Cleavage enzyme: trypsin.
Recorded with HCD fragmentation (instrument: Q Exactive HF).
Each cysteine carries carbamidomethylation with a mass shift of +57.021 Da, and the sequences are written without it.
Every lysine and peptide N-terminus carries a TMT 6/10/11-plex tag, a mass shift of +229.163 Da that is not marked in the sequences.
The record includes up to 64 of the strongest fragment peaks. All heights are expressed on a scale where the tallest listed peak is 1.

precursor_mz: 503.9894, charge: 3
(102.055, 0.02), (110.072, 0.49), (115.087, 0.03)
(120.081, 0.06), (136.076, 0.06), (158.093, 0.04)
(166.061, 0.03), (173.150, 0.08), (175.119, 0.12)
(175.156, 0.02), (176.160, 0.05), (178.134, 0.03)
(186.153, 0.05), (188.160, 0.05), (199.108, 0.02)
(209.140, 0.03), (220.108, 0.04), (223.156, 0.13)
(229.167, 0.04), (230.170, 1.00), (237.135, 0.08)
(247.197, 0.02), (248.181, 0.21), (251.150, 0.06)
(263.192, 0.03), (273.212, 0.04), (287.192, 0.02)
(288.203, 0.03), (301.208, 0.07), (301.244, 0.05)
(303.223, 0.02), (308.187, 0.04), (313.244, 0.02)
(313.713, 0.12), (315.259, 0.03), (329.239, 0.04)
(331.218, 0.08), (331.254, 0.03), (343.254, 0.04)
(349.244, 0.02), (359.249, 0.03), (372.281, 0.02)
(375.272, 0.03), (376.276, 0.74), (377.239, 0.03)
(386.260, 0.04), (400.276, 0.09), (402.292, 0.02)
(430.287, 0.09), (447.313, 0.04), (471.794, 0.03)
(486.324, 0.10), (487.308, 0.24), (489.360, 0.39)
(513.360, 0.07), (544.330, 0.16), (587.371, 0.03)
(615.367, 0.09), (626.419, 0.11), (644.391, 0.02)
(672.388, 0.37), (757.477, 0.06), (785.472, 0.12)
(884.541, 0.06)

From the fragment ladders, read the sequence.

Given a precursor m/z of 503.9894 and a charge of 3+, the neutral mass equals 1508.946 Da.

From a start of water plus a proton (19.018), the y ions read from the C-terminal end:
y1 376.276: +357.258 = K(+229.16)
y2 489.360: +113.084 = L/I
y3 626.419: +137.059 = H
Spacing between the final y ion and MH+: 883.53 = residues left unassigned

b ladder from the N-terminus, baseline proton = 1.007:
b1 331.218: +330.211 = T with the terminal +229.16
b2 430.287: +99.069 = V
b3 544.330: +114.043 = N
b4 615.367: +71.037 = A
b5 672.388: +57.021 = G
b6 785.472: +113.084 = L/I
b7 884.541: +99.069 = V
Gap from the last b ion to MH+ - H2O: 607.40 = residues left unassigned

The matching peptide is TVNAGIVHIK; 1508.944 Da is its calculated mass. The steps do not tell L from I, so the letters chosen there are not shown by the ladders.

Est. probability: 99%
Fragment matches:
376.28  y1
489.36  y2
626.42  y3
313.71  y3 2+
331.22  b1
430.29  b2
544.33  b3
615.37  b4
672.39  b5
785.47  b6
884.54  b7
359.25  y1-NH3
303.22  a1
402.29  a2
587.37  a4
644.39  a5
757.48  a6
209.14  internal VH-CO
223.16  internal HI-CO
237.14  internal VH
251.15  internal HI
110.07  imm(H)
230.17  whole tag